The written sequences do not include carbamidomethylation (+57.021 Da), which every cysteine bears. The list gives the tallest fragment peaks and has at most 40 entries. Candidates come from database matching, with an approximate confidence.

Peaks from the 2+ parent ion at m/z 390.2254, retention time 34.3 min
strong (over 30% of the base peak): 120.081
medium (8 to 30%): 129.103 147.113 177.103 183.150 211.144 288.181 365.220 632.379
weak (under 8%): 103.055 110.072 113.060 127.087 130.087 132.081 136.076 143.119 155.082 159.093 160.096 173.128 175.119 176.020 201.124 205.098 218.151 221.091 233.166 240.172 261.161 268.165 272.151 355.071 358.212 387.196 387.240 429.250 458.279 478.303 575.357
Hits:
- FGPIFAK [99%]
PTMs: none
Elemental formula: C40H58N8O8
Calculated monoisotopic mass: 778.4378 Da
Mass error: -1.9 ppm
Matched intensity: 86%
Bond coverage: 6 of 6
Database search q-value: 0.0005
Order not fixed by the main ion series: none
Annotated peaks:
y1: 147.113
y2: 218.151
y3: 365.220
y4: 478.303
y5: 575.357
y5++: 288.181
y6: 632.379
b2: 205.098
y1-H2O: 129.103
y1-NH3: 130.087
y2-NH3: 201.124
a2: 177.103
GP-CO internal: 127.087
GP internal: 155.082
PI-CO internal: 183.150
PI internal: 211.144
IF-CO internal: 233.166
IF internal: 261.161
GPI internal: 268.165
PIF internal: 358.212
PIFA internal: 429.250
imm(F): 120.081

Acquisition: enzyme=trypsin. The peptide ions were fragmented by HCD; the mass spectrometer was Q Exactive HF.